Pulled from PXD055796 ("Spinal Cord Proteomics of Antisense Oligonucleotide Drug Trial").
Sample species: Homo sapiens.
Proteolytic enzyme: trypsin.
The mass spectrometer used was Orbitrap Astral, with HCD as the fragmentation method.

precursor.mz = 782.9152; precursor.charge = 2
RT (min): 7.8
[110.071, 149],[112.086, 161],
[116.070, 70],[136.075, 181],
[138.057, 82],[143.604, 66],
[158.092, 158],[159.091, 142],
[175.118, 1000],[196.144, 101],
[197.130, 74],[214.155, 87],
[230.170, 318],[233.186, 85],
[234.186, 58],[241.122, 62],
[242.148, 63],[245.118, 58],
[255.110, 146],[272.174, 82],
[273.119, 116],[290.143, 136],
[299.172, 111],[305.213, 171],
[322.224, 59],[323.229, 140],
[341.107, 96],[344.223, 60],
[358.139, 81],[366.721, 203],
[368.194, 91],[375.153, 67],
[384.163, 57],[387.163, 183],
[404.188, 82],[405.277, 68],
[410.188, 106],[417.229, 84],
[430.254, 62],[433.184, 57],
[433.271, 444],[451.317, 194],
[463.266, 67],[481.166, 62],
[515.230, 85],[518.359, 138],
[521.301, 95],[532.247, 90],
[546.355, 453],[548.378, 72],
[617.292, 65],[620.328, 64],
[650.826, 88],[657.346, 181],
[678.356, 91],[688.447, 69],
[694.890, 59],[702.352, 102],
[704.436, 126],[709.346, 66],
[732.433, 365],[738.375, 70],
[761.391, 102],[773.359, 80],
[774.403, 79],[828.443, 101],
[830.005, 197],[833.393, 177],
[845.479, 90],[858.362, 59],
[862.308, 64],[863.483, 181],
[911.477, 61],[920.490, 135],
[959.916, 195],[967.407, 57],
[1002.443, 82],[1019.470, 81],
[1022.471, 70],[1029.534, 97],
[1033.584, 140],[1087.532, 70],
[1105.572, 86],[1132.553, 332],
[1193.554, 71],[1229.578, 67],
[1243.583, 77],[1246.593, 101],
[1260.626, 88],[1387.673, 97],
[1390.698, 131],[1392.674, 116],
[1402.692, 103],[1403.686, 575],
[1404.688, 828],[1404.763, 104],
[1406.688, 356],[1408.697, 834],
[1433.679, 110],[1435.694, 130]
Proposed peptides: {"(+304.21)-QLWMGLQNDR": "99%"}
Modifications: a TMTpro tag on the N-terminus; Molecular formula: C62[13C]7H110N18[15N]2O19S; Calculated monoisotopic mass: 1563.8152 Da; Explained intensity: 37%; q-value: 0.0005; From protein: Autophagy protein 5 (ATG5, Q9H1Y0); Protein positions: 152-161; Neutral mass: 1563.816 Da; Residues the ladder does not order: none
Matched peaks:
175.12,y1
546.36,b2
433.27,b1
732.43,b3
1132.55,y9
387.16,y3-NH3
863.48,b4
833.39,y7
305.21,tag ion
112.09,immonium R-NH3
158.09,y1-NH3
159.09,immonium W
1033.58,b6
518.36,a2
290.14,y2
920.49,b5
1390.70,b9
704.44,a3
273.12,y2-NH3
299.17,int(GLQ)
702.35,y6
532.25,y4
404.19,y3
1002.44,y8-NH3
1019.47,y8
774.40,precursor-NH3²⁺
405.28,a1